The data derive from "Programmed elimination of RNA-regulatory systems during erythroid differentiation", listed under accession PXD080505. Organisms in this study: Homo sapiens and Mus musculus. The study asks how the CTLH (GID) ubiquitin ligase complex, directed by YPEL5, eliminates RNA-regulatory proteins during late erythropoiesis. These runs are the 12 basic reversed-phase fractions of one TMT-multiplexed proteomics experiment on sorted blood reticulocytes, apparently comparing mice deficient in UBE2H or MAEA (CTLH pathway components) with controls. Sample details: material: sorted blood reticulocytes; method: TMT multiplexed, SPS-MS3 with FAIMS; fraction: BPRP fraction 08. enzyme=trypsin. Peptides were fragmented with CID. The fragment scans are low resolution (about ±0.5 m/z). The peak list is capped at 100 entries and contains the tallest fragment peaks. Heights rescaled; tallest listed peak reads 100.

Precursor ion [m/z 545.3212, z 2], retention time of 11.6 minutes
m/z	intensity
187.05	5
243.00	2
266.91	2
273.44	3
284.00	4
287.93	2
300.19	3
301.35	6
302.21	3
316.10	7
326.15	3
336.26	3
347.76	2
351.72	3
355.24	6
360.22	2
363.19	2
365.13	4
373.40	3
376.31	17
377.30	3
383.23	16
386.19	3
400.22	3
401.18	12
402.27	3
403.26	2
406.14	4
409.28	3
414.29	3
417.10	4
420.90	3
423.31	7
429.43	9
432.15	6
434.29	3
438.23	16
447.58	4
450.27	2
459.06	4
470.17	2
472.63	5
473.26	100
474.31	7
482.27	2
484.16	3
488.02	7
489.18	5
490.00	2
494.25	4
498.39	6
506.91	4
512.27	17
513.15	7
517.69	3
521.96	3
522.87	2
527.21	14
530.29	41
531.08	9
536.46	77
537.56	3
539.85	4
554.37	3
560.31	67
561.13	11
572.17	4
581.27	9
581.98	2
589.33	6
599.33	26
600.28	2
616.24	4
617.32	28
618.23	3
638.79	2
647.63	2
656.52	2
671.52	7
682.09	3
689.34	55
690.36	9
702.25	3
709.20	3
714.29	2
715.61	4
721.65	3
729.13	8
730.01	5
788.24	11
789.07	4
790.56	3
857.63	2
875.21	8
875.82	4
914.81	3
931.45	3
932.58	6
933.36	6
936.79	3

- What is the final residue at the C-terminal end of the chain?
  K (lysine).

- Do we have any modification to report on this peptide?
  Yes. Present: a TMT 6/10/11-plex tag on K8.

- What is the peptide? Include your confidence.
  {"LTSVESPK[+229.1629]": "99%"}

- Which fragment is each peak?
  187.05: a2
376.31: y1
377.30: y1 iso1
383.23: b4-H2O
401.18: b4
402.27: b4 iso1
429.43: y6-H2O++
438.23: y6++
473.26: y2
474.31: y2 iso1
512.27: b5-H2O
513.15: b5-H2O iso1
530.29: b5
536.46: precursor-H2O++
560.31: y3
561.13: y3 iso1
599.33: b6-H2O
600.28: b6-H2O iso1
617.32: b6
618.23: b6 iso1
689.34: y4
690.36: y4 iso1
714.29: b7
788.24: y5
789.07: y5 iso1

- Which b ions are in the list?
  b4, b5, b6 and b7.

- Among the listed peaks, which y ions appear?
  y1, y2, y3, y4, y5 and y6.

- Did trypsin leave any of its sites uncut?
  Zero missed sites.